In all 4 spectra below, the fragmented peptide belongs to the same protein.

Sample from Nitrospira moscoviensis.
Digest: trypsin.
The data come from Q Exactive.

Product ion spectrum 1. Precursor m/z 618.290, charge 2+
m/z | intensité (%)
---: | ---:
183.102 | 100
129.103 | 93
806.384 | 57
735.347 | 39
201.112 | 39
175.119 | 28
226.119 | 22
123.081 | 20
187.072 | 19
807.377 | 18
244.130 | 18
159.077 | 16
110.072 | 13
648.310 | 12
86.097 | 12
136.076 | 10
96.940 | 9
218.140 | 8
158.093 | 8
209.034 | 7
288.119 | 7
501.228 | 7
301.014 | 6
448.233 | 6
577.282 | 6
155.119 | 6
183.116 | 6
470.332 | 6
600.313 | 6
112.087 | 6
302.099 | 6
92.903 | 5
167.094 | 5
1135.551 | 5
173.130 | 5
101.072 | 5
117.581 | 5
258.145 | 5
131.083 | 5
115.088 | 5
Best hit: DADKASAEMAAR
Confidence in the match: very high
Fragment annotation: 112.087 imm R-NH3; 158.093 y1-NH3; 159.077 a2; 175.119 y1; 187.072 b2; 288.119 internal SAE; 302.099 b3; 448.233 y4; 501.228 b5; 577.282 y5; 648.310 y6; 735.347 y7; 806.384 y8

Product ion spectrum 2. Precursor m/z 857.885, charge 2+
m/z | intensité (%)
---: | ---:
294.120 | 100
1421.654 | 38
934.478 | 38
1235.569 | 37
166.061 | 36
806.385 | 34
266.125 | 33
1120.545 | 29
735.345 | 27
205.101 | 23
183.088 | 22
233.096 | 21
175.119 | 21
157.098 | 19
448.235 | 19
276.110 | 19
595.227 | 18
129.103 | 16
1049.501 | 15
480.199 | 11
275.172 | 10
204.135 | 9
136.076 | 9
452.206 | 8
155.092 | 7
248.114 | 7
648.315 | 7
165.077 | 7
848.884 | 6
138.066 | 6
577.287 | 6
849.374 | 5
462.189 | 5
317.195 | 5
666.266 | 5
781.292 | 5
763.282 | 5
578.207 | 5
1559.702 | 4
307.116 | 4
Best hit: (fo)-HQWDADKASAEMAAR
Confidence in the match: high
Fragment annotation: 138.066 a1; 166.061 b1; 175.119 y1; 266.125 a2; 276.110 b2-H2O; 294.120 b2; 317.195 y3; 448.235 y4; 452.206 a3; 462.189 b3-H2O; 480.199 b3; 578.207 b4-NH3; 595.227 b4; 648.315 y6; 666.266 b5; 735.345 y7; 763.282 b6-H2O; 781.292 b6; 806.385 y8; 848.884 p-H2O 2+; 849.374 p-NH3 2+; 934.478 y9; 1049.501 y10; 1120.545 y11; 1235.569 y12; 1421.654 y13

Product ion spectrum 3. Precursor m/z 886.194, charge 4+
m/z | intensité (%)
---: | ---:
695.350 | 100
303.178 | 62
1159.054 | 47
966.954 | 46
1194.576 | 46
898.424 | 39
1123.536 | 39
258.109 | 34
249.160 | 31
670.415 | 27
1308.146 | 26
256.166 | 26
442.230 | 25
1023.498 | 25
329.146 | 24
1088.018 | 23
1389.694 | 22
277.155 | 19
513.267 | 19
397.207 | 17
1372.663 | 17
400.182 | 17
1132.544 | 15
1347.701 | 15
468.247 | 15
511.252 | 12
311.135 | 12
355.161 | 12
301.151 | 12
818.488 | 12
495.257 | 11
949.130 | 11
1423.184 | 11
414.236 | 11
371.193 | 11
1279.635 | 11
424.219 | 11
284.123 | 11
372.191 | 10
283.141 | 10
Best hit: AAN(deam)AALALTEGGLAAAEIHGYADTRPVMANTTDAGR
Confidence in the match: high
Fragment annotation: 256.166 internal AAL; 258.109 b3; 301.151 a4; 303.178 y3; 311.135 b4-H2O; 329.146 b4; 371.193 internal N(deam)AAL; 372.191 a5; 400.182 b5; 495.257 b6-H2O; 513.267 b6; 695.350 y13 2+; 898.424 y17 2+; 949.130 y28 3+; 966.954 y18 2+; 1023.498 y19 2+; 1088.018 y20 2+; 1123.536 y21 2+; 1132.544 y11; 1159.054 y22 2+; 1194.576 y23 2+; 1279.635 y25 2+; 1308.146 y26 2+; 1372.663 y27 2+; 1389.694 y13; 1423.184 y28 2+

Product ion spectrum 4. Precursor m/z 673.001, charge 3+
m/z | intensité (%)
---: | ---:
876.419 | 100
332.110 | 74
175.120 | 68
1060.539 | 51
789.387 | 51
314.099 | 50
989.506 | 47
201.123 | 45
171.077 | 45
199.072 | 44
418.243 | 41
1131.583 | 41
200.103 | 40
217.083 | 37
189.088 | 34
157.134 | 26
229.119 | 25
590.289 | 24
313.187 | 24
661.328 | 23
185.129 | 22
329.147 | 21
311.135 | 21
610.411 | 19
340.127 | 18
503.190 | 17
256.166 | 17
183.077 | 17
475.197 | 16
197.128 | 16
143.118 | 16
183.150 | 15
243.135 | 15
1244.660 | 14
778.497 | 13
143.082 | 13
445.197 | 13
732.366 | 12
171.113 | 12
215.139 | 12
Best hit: N(deam)TDLEAQLAALSGAAGDKDR
Confidence in the match: high
Fragment annotation: 143.082 internal AA; 157.134 internal LA-CO; 175.120 y1; 185.129 internal LA; 189.088 a2; 199.072 b2-H2O; 200.103 internal AQ; 201.123 internal LS; 215.139 internal LE-CO; 217.083 b2; 229.119 internal DL; 243.135 internal LE; 256.166 internal LAA; 311.135 internal EAQ-H2O; 313.187 internal AQL; 314.099 b3-H2O; 329.147 internal EAQ; 332.110 b3; 418.243 y3; 445.197 b4; 590.289 y5; 661.328 y6; 732.366 y7; 789.387 y8; 876.419 y9; 989.506 y10; 1060.539 y11; 1131.583 y12; 1244.660 y13

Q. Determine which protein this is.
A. Putative Outer membrane protein, OmpA/MotB family (NITMOv2_0198, A0A0K2G6R5).

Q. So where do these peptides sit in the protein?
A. HQWDADKASAEMAAR (39-53), DADKASAEMAAR (42-53), NTDLEAQLAALSGAAGDKDR (141-160), AANAALALTEGGLAAAEIHGYADTRPVMANTTDAGR (368-403).

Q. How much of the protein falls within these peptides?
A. Sequence coverage: 71/415 residues, 17%.